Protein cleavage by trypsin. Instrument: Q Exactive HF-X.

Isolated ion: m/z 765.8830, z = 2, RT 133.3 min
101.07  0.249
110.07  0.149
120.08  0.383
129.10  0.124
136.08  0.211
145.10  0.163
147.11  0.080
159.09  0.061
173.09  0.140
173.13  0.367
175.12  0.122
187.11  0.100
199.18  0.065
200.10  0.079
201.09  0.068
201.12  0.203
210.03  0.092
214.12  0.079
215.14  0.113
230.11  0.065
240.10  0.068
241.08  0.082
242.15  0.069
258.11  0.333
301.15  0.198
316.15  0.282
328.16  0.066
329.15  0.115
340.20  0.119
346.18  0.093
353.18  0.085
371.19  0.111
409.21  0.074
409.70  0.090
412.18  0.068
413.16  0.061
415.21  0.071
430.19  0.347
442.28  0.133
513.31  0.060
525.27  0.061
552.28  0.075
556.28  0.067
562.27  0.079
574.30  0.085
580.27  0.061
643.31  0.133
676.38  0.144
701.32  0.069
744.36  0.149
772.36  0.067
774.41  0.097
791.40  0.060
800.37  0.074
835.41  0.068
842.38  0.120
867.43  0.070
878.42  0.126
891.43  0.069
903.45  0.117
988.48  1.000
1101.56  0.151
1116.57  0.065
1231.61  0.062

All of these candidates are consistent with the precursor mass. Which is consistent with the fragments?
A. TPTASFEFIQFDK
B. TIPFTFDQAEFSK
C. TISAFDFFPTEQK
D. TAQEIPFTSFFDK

D = TAQEIPFTSFFDK. The b and y ion matches total 4 for A, 2 for B, 2 for C and 11 for D.

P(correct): 90%
Identified fragments: 147.11 y(1), 409.21 y(3), 556.28 y(4), 643.31 y(5), 744.36 y(6), 891.43 y(7), 988.48 y(8), 1101.56 y(9), 173.09 b(2), 301.15 b(3), 430.19 b(4), 129.10 y(1)-H2O, 412.18 b(4)-H2O, 413.16 b(4)-NH3, 525.27 b(5)-H2O, 145.10 a(2), 328.16 int PFT-H2O, 329.15 int AQE, 346.18 int PFT, 353.18 int QEI-H2O, 371.19 int QEI, 580.27 int PFTSF, 101.07 Imm-Q, 120.08 Imm-F